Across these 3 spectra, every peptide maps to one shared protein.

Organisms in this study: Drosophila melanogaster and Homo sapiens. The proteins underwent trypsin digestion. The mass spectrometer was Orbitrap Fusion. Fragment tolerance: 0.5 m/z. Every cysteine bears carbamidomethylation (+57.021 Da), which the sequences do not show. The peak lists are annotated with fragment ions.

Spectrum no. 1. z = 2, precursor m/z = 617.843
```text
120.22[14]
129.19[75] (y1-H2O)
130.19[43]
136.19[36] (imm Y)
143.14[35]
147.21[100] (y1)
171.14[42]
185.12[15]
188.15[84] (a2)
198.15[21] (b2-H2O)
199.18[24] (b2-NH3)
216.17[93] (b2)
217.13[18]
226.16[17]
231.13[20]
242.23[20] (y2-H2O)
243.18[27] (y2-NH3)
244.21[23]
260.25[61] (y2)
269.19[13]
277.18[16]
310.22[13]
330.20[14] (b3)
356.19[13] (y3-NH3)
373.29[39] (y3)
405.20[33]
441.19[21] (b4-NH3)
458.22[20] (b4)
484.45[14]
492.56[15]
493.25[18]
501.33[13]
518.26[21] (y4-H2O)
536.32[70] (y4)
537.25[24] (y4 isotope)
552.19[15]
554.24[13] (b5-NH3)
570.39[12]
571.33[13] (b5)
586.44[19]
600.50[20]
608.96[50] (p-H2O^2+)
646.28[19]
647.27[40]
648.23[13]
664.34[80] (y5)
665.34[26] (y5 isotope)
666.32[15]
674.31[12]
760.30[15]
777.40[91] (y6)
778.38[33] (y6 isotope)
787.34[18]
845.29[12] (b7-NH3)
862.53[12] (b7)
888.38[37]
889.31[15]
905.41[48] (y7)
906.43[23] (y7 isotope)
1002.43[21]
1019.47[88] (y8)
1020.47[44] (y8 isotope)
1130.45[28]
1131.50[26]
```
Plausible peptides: {"NTNQLQYLIK": "secure"}

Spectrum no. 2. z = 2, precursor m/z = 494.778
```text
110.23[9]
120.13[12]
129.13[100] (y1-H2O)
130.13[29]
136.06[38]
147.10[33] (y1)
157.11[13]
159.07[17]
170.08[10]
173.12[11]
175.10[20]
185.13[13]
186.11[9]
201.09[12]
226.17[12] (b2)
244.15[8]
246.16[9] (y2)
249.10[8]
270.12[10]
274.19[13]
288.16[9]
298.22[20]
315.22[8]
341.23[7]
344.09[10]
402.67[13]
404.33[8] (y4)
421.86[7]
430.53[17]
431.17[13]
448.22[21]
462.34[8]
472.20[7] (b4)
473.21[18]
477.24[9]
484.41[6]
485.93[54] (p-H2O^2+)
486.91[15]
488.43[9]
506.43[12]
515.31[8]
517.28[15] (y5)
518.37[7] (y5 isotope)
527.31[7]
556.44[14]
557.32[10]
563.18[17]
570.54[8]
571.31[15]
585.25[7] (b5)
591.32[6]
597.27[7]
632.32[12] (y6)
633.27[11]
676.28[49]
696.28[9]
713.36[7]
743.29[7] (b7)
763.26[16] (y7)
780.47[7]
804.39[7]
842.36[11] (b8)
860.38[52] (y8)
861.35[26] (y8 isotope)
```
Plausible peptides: {"KPMDLGTVK": "secure"}

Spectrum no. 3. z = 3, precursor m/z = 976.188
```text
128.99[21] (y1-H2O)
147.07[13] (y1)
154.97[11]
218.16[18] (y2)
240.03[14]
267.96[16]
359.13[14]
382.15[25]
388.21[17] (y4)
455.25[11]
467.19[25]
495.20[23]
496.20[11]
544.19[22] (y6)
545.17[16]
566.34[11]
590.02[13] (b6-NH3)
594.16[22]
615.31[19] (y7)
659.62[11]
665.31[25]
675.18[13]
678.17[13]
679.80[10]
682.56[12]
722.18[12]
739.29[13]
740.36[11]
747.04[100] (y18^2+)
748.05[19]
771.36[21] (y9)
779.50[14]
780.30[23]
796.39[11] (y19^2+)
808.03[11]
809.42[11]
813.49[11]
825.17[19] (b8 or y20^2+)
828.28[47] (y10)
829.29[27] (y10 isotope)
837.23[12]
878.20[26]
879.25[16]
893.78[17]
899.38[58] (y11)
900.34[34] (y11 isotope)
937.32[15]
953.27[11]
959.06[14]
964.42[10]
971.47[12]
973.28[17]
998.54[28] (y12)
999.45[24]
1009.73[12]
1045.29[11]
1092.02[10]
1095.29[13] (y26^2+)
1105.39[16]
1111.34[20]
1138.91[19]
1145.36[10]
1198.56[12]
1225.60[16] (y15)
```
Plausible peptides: {"QGSGYNMSPLGVSGVPGLGGLVAGGVAGVAVAK": "secure"}

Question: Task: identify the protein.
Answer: Homeotic protein female sterile (fs(1)h, P13709, Drosophila melanogaster).